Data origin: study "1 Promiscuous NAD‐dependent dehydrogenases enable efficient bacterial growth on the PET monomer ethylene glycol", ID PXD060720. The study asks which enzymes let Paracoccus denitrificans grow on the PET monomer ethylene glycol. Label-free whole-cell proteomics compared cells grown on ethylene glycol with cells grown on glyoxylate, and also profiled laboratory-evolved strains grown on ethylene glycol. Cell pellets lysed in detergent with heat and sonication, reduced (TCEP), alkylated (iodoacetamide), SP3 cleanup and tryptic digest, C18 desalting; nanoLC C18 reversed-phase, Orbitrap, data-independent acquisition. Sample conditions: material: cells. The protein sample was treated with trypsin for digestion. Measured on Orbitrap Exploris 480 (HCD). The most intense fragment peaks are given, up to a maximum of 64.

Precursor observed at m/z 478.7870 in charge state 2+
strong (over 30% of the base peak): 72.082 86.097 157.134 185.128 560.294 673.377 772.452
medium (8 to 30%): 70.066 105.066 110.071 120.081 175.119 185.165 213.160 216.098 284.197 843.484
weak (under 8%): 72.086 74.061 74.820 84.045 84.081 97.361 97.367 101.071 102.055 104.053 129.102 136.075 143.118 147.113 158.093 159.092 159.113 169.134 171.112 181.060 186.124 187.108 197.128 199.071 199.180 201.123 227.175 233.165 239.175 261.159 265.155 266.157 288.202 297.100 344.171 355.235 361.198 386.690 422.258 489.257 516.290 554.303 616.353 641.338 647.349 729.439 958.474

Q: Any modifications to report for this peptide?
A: No, nothing to report.

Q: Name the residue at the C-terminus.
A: That is arginine (R).

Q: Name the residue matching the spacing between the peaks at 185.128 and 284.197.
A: A gap of 99.069 fits valine (V), residue mass 99.068.

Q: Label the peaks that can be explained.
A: {"175.119": "y1", "361.198": "y2", "489.257": "y3", "560.294": "y4", "673.377": "y5", "772.452": "y6", "843.484": "y7", "185.128": "b2", "284.197": "b3", "158.093": "y1-NH3", "344.171": "y2-NH3", "157.134": "a2", "143.118": "internal AV-CO", "171.112": "internal AV", "185.165": "internal VL-CO", "213.160": "internal VL", "355.235": "internal AVLA", "72.082": "imm(V)", "84.045": "imm(Q-NH3)", "86.097": "imm(L/I)", "101.071": "imm(Q)", "159.092": "imm(W)"}

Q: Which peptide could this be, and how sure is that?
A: LAVLAQWR
Match confidence: confident

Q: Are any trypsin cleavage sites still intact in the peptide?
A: No, none.